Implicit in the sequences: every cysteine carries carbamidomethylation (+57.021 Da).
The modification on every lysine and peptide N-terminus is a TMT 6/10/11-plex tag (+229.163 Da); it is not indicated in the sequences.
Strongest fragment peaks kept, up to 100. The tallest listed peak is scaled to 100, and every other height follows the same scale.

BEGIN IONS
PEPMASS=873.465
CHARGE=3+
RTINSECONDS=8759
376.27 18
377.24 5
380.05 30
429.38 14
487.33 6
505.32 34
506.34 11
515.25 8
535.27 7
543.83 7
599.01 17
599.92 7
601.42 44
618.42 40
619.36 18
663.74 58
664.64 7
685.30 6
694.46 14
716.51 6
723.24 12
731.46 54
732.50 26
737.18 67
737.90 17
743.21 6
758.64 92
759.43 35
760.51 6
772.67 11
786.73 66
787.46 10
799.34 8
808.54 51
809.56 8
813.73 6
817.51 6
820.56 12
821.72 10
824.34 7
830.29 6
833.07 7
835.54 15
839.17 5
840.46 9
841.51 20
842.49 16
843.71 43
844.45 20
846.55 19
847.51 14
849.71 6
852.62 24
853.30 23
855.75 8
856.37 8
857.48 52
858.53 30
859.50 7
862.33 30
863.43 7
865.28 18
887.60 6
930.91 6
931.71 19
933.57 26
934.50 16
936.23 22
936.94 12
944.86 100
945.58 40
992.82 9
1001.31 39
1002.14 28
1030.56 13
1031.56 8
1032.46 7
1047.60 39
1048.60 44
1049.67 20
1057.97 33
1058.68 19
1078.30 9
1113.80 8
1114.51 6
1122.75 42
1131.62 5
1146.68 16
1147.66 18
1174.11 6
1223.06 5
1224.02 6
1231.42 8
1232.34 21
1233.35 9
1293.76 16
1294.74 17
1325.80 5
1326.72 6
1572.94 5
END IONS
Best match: REQDVPNQEFVNSDLLEK
Confidence: 0.99
Calculated monoisotopic mass: 2617.3753 Da | Share of listed intensity explained: 53% | From protein: Arylamine N-acetyltransferase 1 (Nat1, P50297) | Residues: 166-183 | Order not shown by the fragments: R1-E2, Q3-D4, N7-Q8
Labelled peaks:
376.27 y1
505.32 y2
618.42 y3
731.46 y4
846.55 y5
933.57 y6
1047.60 y7
1146.68 y8
1293.76 y9
833.07 y12²⁺
930.91 y14²⁺
515.25 b2
380.05 b4²⁺
857.48 b5
429.38 b5²⁺
599.01 b8²⁺
1325.80 b9
663.74 b9²⁺
737.18 b10²⁺
786.73 b11²⁺
843.71 b12²⁺
944.86 b14²⁺
1001.31 b15²⁺
1057.97 b16²⁺
601.42 y3-NH3
1030.56 y7-NH3
840.46 b5-NH3
1048.60 b16-H2O²⁺
377.24 y1 13C
506.34 y2 13C
619.36 y3 13C
732.50 y4 13C
858.53 b5 13C
934.50 y6 13C
1031.56 y7-NH3 13C

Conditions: Taxon: Rattus norvegicus. Recorded for this sample: strain: Han Wistar (RjHan:WI); time: 12 weeks on diet; diet: CDAA and CSAA animals mixed in one TMT plex. Digestion of the proteins employed trypsin. Instrument: Orbitrap Fusion Lumos; fragmentation: CID. Fragment tolerance: 0.5 m/z.